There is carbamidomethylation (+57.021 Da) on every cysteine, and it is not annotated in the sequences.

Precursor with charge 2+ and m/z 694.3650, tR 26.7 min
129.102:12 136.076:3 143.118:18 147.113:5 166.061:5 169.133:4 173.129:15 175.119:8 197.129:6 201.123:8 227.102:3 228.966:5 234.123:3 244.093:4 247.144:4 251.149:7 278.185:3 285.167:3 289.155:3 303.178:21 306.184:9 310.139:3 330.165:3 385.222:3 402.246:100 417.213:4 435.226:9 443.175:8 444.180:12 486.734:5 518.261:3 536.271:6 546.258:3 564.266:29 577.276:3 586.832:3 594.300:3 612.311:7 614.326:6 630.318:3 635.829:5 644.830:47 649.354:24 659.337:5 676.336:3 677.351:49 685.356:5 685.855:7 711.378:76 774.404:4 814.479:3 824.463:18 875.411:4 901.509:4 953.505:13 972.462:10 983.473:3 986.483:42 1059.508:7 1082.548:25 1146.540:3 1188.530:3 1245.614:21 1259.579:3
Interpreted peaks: no assignments
Sequence: no reliable match
Measured neutral mass: 1386.715 Da

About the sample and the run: Sample conditions: organism: Metallosphaera javensis; material: whole cells; treatment: none (host monoculture). Digest: trypsin. Instrument and fragmentation method: Orbitrap Exploris 480, HCD.